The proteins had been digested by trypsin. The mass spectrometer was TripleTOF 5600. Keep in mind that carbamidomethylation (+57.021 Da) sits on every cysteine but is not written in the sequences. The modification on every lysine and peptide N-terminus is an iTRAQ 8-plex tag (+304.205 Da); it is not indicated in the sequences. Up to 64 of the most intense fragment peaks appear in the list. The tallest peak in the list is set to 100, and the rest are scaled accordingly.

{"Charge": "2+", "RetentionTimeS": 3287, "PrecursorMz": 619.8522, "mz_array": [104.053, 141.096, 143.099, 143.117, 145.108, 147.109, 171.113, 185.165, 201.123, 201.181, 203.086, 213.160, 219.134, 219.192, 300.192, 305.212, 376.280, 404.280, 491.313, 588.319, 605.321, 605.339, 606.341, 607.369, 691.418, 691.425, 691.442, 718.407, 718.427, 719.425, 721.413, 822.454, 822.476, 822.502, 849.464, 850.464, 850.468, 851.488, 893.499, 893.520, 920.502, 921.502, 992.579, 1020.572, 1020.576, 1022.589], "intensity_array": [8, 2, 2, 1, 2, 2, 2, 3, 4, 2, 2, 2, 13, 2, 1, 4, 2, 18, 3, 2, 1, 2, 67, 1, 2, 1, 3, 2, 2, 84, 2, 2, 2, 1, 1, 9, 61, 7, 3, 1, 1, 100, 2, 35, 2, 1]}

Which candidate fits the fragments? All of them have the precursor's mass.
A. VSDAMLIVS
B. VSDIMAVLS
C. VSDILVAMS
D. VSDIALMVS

B, peptide VSDIMAVLS.

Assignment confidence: 0.99
Fragment annotation:
104.053 M immonium
143.117 internal AV-CO
171.113 internal AV
185.165 internal VL-CO
201.123 y2-H2O
203.086 internal MA
213.160 internal VL
219.134 y2
300.192 y3-H2O
305.212 cleaved tag
404.280 b1
491.313 b2
606.341 b3
691.425 a4
719.425 b4
822.476 a5
850.464 b5
921.502 b6
992.579 a7
1020.572 b7